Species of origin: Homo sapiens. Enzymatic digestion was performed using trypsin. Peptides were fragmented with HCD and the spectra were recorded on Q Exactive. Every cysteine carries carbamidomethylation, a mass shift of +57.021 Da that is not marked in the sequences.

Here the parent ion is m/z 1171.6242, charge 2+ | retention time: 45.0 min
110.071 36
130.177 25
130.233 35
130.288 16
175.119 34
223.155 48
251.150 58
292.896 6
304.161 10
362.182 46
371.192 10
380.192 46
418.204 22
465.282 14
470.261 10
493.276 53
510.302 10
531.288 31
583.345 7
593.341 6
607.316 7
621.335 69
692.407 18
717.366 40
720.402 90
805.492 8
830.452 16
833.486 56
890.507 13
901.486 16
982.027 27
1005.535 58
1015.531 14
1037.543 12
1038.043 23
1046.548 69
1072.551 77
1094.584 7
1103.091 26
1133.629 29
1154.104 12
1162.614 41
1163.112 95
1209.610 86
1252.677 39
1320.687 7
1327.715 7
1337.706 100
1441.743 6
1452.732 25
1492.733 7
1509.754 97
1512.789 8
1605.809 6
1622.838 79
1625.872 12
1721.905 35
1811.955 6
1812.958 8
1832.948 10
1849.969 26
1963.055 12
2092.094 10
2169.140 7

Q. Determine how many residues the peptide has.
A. 20 residues.

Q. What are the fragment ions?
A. 175.119 [y(1)]; 304.161 [y(2)]; 418.204 [y(3)]; 531.288 [y(4)]; 717.366 [y(5)]; 830.452 [y(6)]; 901.486 [y(7)]; 1015.531 [y(8)]; 1072.551 [y(9)]; 1209.610 [y(10)]; 1337.706 [y(11)]; 1452.732 [y(12)]; 1509.754 [y(13)]; 1622.838 [y(14)]; 1721.905 [y(15)]; 1849.969 [y(16)]; 1963.055 [y(17)]; 982.027 [y(17)^2]; 2092.094 [y(18)]; 1046.548 [y(18)^2]; 1103.091 [y(19)^2]; 251.150 [b(2)]; 380.192 [b(3)]; 493.276 [b(4)]; 621.335 [b(5)]; 720.402 [b(6)]; 833.486 [b(7)]; 890.507 [b(8)]; 1005.535 [b(9)]; 1133.629 [b(10)]; 1327.715 [b(12)]; 1441.743 [b(13)]; 1512.789 [b(14)]; 1625.872 [b(15)]; 1811.955 [b(16)]; 1320.687 [y(11)-17]; 1492.733 [y(13)-17]; 1605.809 [y(14)-17]; 1832.948 [y(16)-17]; 1037.543 [y(18)-18^2]; 1038.043 [y(18)-17^2]; 1094.584 [y(19)-17^2]; 362.182 [b(3)-18]; 1252.677 [b(11)-18]; 223.155 [a(2)]; 465.282 [a(4)]; 593.341 [a(5)]; 692.407 [a(6)]; 805.492 [a(7)]; 1162.614 [parent-18^2]; 1163.112 [parent-17^2]; 371.192 [internal-EIQ]; 470.261 [internal-EIQV]; 110.071 [imm H]; 1812.958 [b(16) M+1]

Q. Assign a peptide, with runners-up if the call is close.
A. HIEIQVLGDKHGNALWLNER
Assignment confidence: very high, 99%

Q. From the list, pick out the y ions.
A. y1, y2, y3, y4, y5, y6, y7, y8, y9, y10, y11, y12, y13, y14, y15, y16, y17, y18 and y19.